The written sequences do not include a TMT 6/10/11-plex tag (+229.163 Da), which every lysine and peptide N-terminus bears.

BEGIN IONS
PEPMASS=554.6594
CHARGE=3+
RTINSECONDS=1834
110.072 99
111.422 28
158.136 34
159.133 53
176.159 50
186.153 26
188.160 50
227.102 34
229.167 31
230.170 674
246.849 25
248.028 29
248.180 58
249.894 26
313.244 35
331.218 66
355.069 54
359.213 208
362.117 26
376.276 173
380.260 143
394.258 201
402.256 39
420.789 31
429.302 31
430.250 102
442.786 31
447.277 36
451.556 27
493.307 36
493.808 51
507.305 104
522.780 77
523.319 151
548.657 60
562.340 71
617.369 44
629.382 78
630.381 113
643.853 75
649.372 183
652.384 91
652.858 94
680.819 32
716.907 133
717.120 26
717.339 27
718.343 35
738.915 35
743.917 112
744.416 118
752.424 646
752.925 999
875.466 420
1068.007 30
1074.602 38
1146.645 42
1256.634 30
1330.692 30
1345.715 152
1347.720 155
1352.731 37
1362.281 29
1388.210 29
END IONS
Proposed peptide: EAKPESGEK
Confidence: confident, 99%
Not ruled out: none close
Mods: only the fixed ones; Chemical formula: C64[13C]12H127N14[15N]3O23; Matched intensity: 37%; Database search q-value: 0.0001; Observed mass: 1660.956 Da; Residues whose order the peaks leave open: G7-E8
Peak labels: 230.17 [intact tag]; 875.47 [y6]; 359.21 [b1]; 394.26 [b3^2]; 649.37 [y4]; 376.28 [y1]; 507.31 [b5^2]; 430.25 [b2]; 652.38 [y8^2]; 643.85 [b8^2]; 562.34 [y3]; 331.22 [a1]; 548.66 [precursor-18^3]; 402.26 [a2]; 442.79 [b4^2]

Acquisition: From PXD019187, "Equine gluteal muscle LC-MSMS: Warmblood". This one is from Equus caballus. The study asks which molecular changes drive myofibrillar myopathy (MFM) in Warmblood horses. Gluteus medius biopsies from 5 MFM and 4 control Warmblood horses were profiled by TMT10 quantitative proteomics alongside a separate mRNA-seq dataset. The sample: strain: Warmblood; material: gluteus medius muscle; mixed groups: myofibrillar myopathy and control horses in one TMT10 set; extract: RIPA buffer protein extract, tryptic peptides. Digestion of the proteins employed trypsin. Run on Q Exactive HF.